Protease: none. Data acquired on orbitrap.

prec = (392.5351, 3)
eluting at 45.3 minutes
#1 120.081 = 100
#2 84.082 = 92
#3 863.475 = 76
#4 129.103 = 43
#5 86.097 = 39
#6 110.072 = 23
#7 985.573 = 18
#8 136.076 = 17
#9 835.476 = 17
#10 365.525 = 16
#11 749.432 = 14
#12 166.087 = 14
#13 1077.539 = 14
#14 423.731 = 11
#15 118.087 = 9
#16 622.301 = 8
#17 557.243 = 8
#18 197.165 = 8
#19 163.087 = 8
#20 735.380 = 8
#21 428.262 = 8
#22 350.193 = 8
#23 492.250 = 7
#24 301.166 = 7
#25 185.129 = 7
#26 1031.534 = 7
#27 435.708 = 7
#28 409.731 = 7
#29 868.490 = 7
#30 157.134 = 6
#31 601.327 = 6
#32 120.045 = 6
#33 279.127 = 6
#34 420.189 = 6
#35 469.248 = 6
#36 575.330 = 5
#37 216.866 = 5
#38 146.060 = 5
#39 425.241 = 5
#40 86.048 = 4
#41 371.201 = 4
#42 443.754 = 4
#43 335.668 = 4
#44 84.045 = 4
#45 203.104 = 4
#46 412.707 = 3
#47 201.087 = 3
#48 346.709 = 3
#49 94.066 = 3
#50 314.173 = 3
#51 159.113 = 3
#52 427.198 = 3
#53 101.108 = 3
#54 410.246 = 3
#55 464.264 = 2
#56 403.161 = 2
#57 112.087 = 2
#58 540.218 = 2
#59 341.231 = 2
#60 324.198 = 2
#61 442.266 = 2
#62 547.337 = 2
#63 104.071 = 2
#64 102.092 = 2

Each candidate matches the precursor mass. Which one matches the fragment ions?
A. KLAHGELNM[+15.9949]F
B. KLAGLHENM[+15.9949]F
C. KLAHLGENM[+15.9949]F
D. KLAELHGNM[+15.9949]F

Best fit: D
Matched ions (b and y): 3 for A, 3 for B, 3 for C and 5 for D.

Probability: 99%
Explained peaks: 120.081 immonium F | 84.082 immonium K-17 | 863.475 b8 | 86.097 immonium L/I | 110.072 immonium H | 835.476 a8 | 749.432 b7 | 166.087 y1 | 423.731 b8-17^2 | 420.189 y4-64 | 425.241 b4-17 | 371.201 precursor-64^3 | 84.045 immonium E-18 | 346.709 b6^2 | 314.173 int. LAE | 101.108 a1 | 442.266 b4